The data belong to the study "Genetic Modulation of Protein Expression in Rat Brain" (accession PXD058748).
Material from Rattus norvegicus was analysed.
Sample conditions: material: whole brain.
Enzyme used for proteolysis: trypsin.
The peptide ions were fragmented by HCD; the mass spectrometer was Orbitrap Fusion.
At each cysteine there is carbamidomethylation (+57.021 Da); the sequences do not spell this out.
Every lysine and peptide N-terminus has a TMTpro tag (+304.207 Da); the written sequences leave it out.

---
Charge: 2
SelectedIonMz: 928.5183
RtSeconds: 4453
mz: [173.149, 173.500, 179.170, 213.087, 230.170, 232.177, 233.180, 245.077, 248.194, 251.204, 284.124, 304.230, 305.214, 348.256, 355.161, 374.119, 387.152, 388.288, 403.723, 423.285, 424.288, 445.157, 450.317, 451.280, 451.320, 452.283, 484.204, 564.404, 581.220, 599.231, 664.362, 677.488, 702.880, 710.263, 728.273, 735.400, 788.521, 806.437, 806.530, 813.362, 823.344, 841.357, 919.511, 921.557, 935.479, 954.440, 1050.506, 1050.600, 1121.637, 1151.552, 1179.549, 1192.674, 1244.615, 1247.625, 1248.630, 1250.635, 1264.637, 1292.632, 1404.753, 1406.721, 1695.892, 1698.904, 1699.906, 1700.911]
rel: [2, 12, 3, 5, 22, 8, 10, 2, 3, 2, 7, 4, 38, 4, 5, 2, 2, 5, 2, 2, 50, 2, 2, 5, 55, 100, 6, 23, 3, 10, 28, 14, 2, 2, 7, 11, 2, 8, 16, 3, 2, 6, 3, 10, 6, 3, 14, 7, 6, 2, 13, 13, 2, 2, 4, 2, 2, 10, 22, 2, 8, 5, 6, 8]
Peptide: FPDAAEDELLK
Estimated confidence: 99%
Other possibilities: -
Modifications: only the fixed ones
Molecular formula: C72[13C]14H136N14[15N]4O26
Calculated mass: 1855.0224 Da
Matched intensity: 77%
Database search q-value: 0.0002
From protein: IQ motif containing GTPase activating protein 1 (Iqgap1, A0A8I6AJK7)
Position in protein: 1294-1304
Organism: Rattus norvegicus
Order taken from the database: P2-D3
Interpreted peaks: {"y(1)": 451.320, "y(2)": 564.404, "y(3)": 677.488, "y(4)": 806.530, "y(5)": 921.557, "y(6)": 1050.600, "y(7)": 1121.637, "y(8)": 1192.674, "y(10)": 1404.753, "y(10)^2": 702.880, "b(1)": 452.283, "b(3)": 664.362, "b(4)": 735.400, "b(5)": 806.437, "b(6)": 935.479, "b(7)": 1050.506, "b(8)": 1179.549, "b(9)": 1292.632, "y(4)-H2O": 788.521, "a(1)": 424.288, "a(8)": 1151.552, "a(9)": 1264.637, "precursor-H2O^2": 919.511, "PD internal": 213.087, "ED internal": 245.077, "PDA internal": 284.124, "PDAA internal": 355.161, "EDE internal": 374.119, "DAAE internal": 387.152, "AEDE internal": 445.157, "PDAAE internal": 484.204, "PDAAED internal": 599.231, "whole tag": 305.214}